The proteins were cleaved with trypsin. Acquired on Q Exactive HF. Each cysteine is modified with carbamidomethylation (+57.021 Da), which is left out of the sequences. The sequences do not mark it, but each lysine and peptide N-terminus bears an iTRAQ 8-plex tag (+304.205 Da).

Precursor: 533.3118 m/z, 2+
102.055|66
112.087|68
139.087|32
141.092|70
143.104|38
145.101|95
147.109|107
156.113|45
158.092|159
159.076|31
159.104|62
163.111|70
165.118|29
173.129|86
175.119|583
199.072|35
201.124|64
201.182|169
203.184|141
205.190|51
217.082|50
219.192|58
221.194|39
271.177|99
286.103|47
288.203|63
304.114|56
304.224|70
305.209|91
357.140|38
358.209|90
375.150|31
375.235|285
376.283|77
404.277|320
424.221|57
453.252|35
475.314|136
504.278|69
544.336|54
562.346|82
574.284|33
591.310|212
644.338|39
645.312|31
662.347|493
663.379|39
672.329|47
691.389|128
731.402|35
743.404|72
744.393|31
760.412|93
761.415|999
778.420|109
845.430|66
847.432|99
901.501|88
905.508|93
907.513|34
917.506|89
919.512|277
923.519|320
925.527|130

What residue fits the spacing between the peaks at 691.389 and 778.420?
Measured gap 87.031 versus residue mass 87.032: a match to serine (S).

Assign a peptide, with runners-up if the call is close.
VASESLR
How sure: 99%

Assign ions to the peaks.
y1 175.119 | y2 288.203 | y3 375.235 | y4 504.278 | y5 591.310 | y6 662.347 | b1 404.277 | b2 475.314 | b3 562.346 | b4 691.389 | b5 778.420 | y1-17 158.092 | y2-17 271.177 | y3-17 358.209 | y5-17 574.284 | y6-18 644.338 | b3-18 544.336 | b5-18 760.412 | a1 376.283 | int(AS) 159.076 | int(SL-28) 173.129 | int(SE-18) 199.072 | int(SL) 201.124 | int(SE) 217.082 | int(SES-18) 286.103 | int(SES) 304.114 | int(ASES) 375.150 | imm(E) 102.055 | imm(R-17) 112.087